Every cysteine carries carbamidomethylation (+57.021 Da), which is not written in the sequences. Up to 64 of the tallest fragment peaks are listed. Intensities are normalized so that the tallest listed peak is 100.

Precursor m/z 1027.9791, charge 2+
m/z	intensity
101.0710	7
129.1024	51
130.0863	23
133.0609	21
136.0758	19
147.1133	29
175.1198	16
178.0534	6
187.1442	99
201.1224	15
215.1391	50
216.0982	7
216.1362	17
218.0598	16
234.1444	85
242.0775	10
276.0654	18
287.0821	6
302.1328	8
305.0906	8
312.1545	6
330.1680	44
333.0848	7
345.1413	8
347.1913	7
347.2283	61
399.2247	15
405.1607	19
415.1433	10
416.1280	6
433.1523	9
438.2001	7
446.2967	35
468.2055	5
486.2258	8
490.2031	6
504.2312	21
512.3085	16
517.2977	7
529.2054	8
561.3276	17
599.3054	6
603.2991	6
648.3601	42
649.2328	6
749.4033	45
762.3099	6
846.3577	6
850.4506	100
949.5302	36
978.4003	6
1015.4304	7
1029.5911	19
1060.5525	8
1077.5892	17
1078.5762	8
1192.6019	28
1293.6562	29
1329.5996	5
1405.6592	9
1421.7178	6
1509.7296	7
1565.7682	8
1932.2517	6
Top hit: TLDCGSQTDQVTTSDVISK
Certainty: high, 99%
Modified residues: only the fixed ones; Monoisotopic mass: 2053.9474 Da; Precursor mass error: -1.8 ppm; Intensity explained: 79%; Backbone bonds with an ion: 16 of 18; Neutral mass: 2053.944 Da; Residues the ladder does not order: T1-L2, G5-S6
Marked peaks: 101.07 [imm Q]; 129.10 [y1-H2O]; 130.09 [y1-NH3]; 147.11 [y1]; 187.14 [a2]; 201.12 [int VT]; 215.14 [b2]; 216.10 [int SQ]; 216.14 [y2-H2O]; 218.06 [int CG]; 234.14 [y2]; 276.07 [int DC]; 287.08 [int CGS-H2O]; 302.13 [int SDV]; 305.09 [int CGS]; 312.15 [b3-H2O]; 330.17 [b3]; 333.08 [int DCG]; 345.14 [int QTD]; 347.23 [y3]; 405.16 [int TTSD]; 433.15 [int CGSQ]; 446.30 [y4]; 490.20 [b4]; 529.21 [b5-H2O]; 561.33 [y5]; 648.36 [y6]; 749.40 [y7]; 762.31 [b7]; 850.45 [y8]; 949.53 [y9]; 978.40 [b9]; 1060.55 [y10-NH3]; 1077.59 [y10]; 1192.60 [y11]; 1293.66 [y12]; 1421.72 [y13]; 1565.77 [y15]

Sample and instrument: Material from Homo sapiens was analysed. Centrosomes purified from human material in two independent preparations; proteins analysed by nanoLC-MS/MS on a Q Exactive. Recorded for this sample: material: purified centrosomes; extract: centrosome fraction; method: nanoLC-MS/MS, Q Exactive. Proteins were subjected to digestion with trypsin. The spectra were recorded with HCD fragmentation.